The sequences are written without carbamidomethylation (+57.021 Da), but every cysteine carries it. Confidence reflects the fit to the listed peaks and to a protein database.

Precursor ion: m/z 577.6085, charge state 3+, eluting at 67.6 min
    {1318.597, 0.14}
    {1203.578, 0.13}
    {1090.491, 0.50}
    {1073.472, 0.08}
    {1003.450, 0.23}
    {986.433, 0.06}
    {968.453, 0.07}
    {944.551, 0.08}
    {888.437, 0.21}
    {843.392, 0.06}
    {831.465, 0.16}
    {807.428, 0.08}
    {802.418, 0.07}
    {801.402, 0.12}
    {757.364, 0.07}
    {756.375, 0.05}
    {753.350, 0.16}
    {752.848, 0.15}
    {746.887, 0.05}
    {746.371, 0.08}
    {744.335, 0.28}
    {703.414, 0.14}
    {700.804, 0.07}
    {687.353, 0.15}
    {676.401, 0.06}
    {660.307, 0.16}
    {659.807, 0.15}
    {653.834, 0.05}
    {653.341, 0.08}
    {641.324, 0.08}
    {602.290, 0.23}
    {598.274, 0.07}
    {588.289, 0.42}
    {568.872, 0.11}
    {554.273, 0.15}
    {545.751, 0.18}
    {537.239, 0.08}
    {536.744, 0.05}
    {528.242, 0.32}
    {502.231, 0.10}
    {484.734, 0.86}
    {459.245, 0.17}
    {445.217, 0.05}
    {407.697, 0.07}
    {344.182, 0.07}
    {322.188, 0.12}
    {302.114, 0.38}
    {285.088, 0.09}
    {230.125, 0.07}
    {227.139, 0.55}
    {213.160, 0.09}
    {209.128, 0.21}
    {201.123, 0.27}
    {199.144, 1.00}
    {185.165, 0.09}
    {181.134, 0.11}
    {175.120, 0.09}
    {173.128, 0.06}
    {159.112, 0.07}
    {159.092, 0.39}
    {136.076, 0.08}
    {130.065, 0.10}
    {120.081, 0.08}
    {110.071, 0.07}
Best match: (+26)-VTWDISDSNVEHFR
Confidence in the match: 80%
Alternatives: none
Annotated peaks: Imm-H at 110.071, Imm-F at 120.081, Imm-W at 159.092, int. IS-CO at 173.128, y1 at 175.120, a2 at 199.144, int. IS at 201.123, b2-H2O at 209.128, b2 at 227.139, y3^2 at 230.125, int. WD at 302.114, y2 at 322.188, y5^2 at 344.182, y3 at 459.245, y8^2 at 502.231, b4 at 528.242, y9-H2O^2 at 536.744, y9-NH3^2 at 537.239, y9^2 at 545.751, y4 at 588.289, y10^2 at 602.290, b5 at 641.324, y11^2 at 659.807, y11^2 M+1 at 660.307, y5 at 687.353, y12-NH3^2 at 744.335, y12^2 at 752.848, y12^2 M+1 at 753.350, y6 at 801.402, b7 at 843.392, y7 at 888.437, y8-NH3 at 986.433, y8 at 1003.450, y9-NH3 at 1073.472, y9 at 1090.491, y10 at 1203.578, y11 at 1318.597

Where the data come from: organism=Rattus norvegicus. Sample details: material: decellularized polycaprolactone fiber reinforced biotube. The proteins underwent trypsin digestion. These are HCD spectra acquired on Orbitrap Fusion.